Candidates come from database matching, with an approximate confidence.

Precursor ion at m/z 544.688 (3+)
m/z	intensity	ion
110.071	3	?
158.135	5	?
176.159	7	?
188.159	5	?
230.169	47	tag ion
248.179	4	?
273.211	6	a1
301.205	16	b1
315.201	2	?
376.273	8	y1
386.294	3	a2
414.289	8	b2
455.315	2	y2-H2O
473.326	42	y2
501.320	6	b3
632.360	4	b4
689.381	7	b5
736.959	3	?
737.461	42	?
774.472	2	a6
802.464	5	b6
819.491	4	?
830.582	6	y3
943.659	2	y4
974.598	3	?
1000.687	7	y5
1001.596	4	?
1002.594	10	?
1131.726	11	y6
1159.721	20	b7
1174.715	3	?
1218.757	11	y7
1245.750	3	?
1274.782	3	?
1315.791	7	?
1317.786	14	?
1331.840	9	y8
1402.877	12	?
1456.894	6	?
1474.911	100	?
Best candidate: (tmt)-ALSMGLK(tmt)PK(tmt), very strong, 99%
Modified residues: a TMT 6/10/11-plex tag on the N-terminus, a TMT 6/10/11-plex tag on K7 and a TMT 6/10/11-plex tag on K9; Formula: C66[13C]12H137N14[15N]3O17S; Bond coverage: 8 of 8; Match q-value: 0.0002; Protein's organism: Nematostella vectensis; Observed mass: 1631.042 Da

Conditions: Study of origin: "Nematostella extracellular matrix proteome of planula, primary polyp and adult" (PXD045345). The sample material stems from Nematostella vectensis. Experimental condition: material: decellularized mesoglea (extracellular matrix). Protease used: trypsin. Source instrument: Q Exactive.